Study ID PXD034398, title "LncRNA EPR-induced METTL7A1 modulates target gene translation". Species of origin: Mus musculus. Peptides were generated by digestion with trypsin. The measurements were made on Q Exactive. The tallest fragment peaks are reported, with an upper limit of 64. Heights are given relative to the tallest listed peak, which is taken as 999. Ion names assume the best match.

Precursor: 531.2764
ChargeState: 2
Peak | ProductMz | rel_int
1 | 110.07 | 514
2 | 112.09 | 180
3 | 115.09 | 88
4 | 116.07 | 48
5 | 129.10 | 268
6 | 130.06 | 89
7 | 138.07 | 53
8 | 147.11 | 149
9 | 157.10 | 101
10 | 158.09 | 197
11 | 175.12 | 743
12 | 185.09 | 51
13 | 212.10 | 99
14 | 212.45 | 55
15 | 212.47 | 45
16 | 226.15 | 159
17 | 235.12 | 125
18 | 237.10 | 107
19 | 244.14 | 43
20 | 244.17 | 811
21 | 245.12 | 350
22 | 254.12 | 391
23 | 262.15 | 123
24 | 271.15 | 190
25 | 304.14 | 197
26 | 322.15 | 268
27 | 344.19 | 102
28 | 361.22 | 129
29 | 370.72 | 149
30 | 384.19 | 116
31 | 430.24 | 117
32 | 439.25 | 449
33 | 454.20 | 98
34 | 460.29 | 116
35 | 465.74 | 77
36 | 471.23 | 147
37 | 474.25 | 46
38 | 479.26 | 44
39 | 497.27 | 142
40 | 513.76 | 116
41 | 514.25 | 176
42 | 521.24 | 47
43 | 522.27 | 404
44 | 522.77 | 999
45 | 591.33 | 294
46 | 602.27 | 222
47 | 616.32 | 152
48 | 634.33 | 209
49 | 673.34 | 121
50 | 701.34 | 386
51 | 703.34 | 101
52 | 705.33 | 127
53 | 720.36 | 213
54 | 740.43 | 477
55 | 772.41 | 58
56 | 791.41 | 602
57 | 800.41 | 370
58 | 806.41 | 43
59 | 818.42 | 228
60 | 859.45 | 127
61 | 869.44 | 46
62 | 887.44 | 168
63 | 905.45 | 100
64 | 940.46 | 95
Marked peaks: 175.12 = y1, 262.15 = y2, 361.22 = y3, 460.29 = y4, 591.33 = y5, 720.36 = y6, 791.41 = y7, 474.25 = y8++, 271.15 = b2, 471.23 = b4, 602.27 = b5, 701.34 = b6, 800.41 = b7, 887.44 = b8, 158.09 = y1-NH3, 244.14 = y2-H2O, 245.12 = y2-NH3, 344.19 = y3-NH3, 703.34 = y6-NH3, 254.12 = b2-NH3, 454.20 = b4-NH3, 673.34 = a6, 772.41 = a7, 859.45 = a8, 522.27 = p-H2O++, 522.77 = p-NH3++, 112.09 = imm(R-NH3)
Shortlist:
1. NRAEMVVSR, probability 0.99
Formula: C42H76N16O14S
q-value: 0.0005
Neutral mass: 1060.538 Da
Order taken from the database: none